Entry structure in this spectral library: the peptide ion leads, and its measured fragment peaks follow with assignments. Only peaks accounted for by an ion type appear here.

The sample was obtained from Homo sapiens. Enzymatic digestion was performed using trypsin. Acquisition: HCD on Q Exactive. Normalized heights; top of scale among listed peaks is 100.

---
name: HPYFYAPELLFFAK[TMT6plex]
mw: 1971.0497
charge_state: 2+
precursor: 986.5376
mz: [110.072, 120.081, 136.076, 169.098, 199.108, 207.126, 217.109, 227.103, 230.171, 233.129, 235.120, 261.124, 283.145, 298.140, 311.140, 332.163, 340.188, 376.277, 380.172, 398.183, 408.192, 411.225, 447.314, 453.272, 474.203, 527.239, 545.251, 571.257, 594.383, 600.342, 690.305, 708.313, 741.452, 761.341, 779.348, 854.536, 967.621, 977.531, 978.031, 1096.671, 1100.520, 1193.717, 1264.759, 1427.820, 1574.882, 1575.890]
intensity: [38, 9, 14, 2, 3, 3, 3, 13, 45, 20, 81, 27, 9, 3, 10, 2, 16, 33, 100, 5, 18, 3, 23, 6, 3, 4, 4, 5, 26, 3, 6, 2, 24, 7, 3, 14, 7, 10, 15, 2, 2, 26, 7, 3, 5, 5]
assignment: ["immonium H", "immonium F", "immonium Y", "int(AP)", "int(PE-CO)", "a2", "b2-H2O", "int(PE)", "cleaved tag", "int(PY-CO)", "b2", "int(PY)", "int(YF-CO)", "int(APE)", "int(YF)", "int(YAP)", "int(PEL)", "y1", "b3-H2O", "b3", "int(PYF)", "int(APEL)", "y2", "int(PELL)", "int(YFY)", "b4-H2O", "b4", "int(PYFY)", "y3", "int(PELLF)", "b5-H2O", "b5", "y4", "b6-H2O", "b6", "y5", "y6", "p-H2O 2+", "p-NH3 2+", "y7", "b9-H2O", "y8", "y9", "y10", "y11", "y11 M+1"]
Confidence: 99%

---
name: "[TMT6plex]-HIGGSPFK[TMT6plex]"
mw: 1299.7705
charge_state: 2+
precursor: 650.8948
mz: [110.072, 230.171, 339.235, 367.230, 376.277, 452.322, 480.314, 537.333, 594.354, 620.399, 663.376, 681.396, 707.425, 764.446, 803.457, 821.474, 934.559]
intensity: [8, 100, 12, 32, 19, 3, 9, 3, 4, 18, 1, 5, 4, 4, 3, 21, 13]
assignment: ["immonium H", "cleaved tag", "a1", "b1", "y1", "a2", "b2", "b3", "b4", "y3", "b5-H2O", "b5", "y4", "y5", "y6-H2O", "y6", "y7"]
Confidence: 99%